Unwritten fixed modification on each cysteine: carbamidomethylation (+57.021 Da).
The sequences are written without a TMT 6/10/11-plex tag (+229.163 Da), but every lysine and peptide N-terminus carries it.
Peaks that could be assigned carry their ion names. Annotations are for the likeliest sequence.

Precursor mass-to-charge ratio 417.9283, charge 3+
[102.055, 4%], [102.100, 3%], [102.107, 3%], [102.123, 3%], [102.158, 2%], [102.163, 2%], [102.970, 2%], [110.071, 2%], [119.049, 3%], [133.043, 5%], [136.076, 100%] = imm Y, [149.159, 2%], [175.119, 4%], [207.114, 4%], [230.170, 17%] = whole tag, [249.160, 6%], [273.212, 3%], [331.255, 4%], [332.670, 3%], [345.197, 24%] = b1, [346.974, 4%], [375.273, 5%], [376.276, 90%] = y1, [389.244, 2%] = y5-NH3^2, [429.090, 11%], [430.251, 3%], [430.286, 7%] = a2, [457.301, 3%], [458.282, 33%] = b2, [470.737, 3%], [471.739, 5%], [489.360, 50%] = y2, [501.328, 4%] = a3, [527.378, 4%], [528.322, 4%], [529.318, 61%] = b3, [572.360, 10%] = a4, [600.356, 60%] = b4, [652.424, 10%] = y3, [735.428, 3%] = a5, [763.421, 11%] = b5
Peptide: DIAAYIK
Estimated confidence: 99%
Precursor error: -0.8 ppm; Intensity explained: 83%; Backbone bonds with an ion: 6 of 6; Protein: Dynein light chain 2, cytoplasmic (Dynll2, Q78P75); Position in protein: 37-43; Protein's organism: Rattus norvegicus; Observed mass: 1250.763 Da

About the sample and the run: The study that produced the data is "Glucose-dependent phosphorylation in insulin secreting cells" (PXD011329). Source organism: Rattus norvegicus. The sample: strain: INS-1E; material: cell lysate; medium: Krebs-Ringer bicarbonate HEPES buffer; multiplexed conditions: high glucose 16.7 mM and low glucose 2.5 mM at 5, 30 and 60 min. The proteins were cleaved with trypsin. Measurements were performed with LTQ Orbitrap Elite as the instrument.